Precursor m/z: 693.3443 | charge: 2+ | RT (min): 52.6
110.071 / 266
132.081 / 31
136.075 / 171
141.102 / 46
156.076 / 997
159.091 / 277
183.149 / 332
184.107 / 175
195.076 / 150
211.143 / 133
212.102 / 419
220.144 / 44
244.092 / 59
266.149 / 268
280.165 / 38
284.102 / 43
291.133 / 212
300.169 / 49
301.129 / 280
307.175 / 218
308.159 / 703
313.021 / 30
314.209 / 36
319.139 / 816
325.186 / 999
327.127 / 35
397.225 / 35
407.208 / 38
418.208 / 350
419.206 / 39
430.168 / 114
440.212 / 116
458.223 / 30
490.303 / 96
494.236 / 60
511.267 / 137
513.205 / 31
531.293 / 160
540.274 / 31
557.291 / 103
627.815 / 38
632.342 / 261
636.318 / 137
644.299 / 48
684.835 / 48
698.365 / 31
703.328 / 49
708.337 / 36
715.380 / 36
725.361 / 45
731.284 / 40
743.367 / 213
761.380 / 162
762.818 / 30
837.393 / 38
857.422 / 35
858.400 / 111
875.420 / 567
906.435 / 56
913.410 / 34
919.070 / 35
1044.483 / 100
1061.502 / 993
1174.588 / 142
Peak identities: 156.08 is y1 +H; 319.14 is y2 +Y; 418.21 is y3 +V; 531.29 is y4 +L; 632.34 is y5 +T; 761.38 is y6 +E; 875.42 is y7 +N; 1061.50 is y8 +W; 1174.59 is y9 +I; 636.32 is y10++ +P; 212.10 is b2 +NP; 325.19 is b3 +I; 511.27 is b4 +W; 301.13 is y2-H2O; 743.37 is y6-H2O; 858.40 is y7-NH3; 1044.48 is y8-NH3; 627.82 is y10-NH3++; 195.08 is b2-NH3; 307.18 is b3-H2O; 308.16 is b3-NH3; 494.24 is b4-NH3; 837.39 is b7-H2O; 184.11 is a2; 684.84 is precursor-NH3++; 183.15 is PI-CO internal; 211.14 is PI internal; 244.09 is NE internal; 300.17 is IW internal; 314.21 is TLV internal; 397.23 is PIW internal; 430.17 is WNE internal; 458.22 is NETL internal; 110.07 is H immonium; 136.08 is Y immonium; 159.09 is W immonium
Peptide: NPIWNETLVYH (high)
Modified residues: none | Formula: C65H92N16O18 | Monoisotopic mass: 1384.6776 Da | Mass error: -2.5 ppm | Matched intensity: 85% | Bonds covered: 10 of 10 | Measured neutral mass: 1384.674 Da

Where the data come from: This sample is of Homo sapiens origin. Fragmentation method: HCD.